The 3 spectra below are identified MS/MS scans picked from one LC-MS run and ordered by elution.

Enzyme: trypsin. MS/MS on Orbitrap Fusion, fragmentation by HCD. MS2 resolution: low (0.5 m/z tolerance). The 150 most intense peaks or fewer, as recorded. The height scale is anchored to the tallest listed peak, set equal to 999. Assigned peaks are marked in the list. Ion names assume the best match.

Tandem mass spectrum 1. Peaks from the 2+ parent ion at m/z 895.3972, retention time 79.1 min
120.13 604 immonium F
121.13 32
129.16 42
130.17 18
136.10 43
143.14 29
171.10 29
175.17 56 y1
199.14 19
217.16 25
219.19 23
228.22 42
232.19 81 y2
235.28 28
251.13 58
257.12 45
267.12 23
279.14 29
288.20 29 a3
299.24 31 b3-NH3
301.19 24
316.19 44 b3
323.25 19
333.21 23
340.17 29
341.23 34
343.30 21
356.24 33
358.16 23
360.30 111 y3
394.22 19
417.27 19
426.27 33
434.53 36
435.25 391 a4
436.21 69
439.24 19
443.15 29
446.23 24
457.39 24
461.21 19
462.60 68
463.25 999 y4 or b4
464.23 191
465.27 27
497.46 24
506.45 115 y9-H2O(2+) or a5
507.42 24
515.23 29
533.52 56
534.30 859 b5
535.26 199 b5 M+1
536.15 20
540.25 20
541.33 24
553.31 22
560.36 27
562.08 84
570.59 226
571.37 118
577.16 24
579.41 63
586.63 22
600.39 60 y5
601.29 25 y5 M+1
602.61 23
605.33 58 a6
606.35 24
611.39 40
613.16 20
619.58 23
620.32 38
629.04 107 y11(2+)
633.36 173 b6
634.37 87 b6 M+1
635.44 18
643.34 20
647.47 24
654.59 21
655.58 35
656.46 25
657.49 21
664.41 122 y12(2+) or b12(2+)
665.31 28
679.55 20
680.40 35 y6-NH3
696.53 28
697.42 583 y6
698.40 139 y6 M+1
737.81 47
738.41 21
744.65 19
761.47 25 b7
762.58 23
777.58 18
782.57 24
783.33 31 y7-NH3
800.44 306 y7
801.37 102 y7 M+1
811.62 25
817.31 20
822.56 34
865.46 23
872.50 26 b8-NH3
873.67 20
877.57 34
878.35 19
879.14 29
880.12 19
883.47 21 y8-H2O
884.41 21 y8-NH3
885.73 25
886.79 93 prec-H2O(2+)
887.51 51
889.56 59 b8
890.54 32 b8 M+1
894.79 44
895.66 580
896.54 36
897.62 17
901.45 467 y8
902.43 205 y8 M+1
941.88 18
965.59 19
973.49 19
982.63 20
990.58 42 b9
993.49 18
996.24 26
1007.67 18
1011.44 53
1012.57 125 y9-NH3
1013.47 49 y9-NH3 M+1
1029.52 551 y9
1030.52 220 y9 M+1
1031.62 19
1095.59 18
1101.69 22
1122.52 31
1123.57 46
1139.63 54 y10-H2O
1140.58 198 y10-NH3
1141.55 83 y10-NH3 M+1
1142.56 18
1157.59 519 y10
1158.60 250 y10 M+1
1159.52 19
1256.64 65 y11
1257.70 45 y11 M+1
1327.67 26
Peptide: [-17.0265]-QGFFAVQQTCPHCQGR
Conf.: high, 90%

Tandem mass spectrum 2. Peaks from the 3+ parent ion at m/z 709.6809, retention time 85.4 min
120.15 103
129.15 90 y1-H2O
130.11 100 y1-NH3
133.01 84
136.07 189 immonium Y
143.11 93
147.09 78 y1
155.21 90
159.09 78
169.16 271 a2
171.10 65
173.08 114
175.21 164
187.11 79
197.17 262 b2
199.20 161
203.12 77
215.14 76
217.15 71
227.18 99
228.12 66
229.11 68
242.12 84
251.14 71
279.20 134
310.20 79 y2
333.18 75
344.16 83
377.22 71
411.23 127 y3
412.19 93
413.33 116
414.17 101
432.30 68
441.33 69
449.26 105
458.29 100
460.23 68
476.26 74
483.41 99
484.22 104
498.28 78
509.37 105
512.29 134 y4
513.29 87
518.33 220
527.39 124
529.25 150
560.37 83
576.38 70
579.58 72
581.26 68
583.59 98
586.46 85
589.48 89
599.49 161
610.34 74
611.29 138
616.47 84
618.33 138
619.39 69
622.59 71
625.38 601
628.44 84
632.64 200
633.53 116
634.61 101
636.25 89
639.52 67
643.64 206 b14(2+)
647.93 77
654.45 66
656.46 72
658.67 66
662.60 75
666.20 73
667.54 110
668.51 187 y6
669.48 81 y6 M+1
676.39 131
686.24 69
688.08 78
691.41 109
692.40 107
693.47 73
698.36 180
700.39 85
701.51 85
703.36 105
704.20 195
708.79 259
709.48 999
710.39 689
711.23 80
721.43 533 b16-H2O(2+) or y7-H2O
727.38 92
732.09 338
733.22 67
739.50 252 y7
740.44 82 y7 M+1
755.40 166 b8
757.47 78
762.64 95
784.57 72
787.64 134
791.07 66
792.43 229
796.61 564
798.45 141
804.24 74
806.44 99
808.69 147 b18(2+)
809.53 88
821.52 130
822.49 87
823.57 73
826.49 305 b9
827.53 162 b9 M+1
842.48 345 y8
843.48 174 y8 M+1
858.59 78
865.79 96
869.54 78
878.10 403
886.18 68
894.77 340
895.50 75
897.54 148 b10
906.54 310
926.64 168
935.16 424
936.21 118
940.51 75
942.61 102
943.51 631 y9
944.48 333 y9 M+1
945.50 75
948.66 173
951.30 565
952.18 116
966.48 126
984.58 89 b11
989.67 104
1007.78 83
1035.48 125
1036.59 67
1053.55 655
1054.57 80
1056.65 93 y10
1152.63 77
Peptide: VPDGLDSAAASSITCAGVTTYK
Conf.: high, 90%

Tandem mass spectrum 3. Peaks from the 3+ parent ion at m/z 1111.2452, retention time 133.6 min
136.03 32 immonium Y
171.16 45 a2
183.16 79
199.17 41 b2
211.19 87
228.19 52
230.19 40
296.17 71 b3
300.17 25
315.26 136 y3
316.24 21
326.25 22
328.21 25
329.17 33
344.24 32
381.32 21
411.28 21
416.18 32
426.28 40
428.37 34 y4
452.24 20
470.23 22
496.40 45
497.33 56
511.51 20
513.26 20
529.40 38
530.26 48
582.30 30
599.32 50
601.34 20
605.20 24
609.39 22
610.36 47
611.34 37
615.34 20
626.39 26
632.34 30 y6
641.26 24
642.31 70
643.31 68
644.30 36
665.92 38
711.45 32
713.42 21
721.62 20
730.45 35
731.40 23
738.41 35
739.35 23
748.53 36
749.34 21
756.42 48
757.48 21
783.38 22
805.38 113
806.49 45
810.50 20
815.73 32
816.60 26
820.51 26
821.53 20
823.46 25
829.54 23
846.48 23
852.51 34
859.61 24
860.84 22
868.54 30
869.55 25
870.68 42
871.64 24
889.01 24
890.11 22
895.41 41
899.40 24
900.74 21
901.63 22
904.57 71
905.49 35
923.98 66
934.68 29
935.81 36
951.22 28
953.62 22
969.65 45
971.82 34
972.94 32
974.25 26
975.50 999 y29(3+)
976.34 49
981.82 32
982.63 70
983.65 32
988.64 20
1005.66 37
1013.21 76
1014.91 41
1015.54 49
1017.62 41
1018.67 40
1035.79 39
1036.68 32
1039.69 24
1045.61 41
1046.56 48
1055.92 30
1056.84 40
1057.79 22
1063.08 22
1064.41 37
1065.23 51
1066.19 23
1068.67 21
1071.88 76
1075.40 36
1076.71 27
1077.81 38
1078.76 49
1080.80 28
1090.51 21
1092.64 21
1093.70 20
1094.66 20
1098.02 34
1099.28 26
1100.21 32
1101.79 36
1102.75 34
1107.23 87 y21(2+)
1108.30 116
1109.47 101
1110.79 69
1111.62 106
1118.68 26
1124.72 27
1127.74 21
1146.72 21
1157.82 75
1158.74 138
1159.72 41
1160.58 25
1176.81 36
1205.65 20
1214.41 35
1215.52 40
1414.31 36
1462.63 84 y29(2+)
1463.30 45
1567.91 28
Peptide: VVPLPGPCAAITALSAAGLPSDRFCYEGFLPAK
Conf.: high, 90%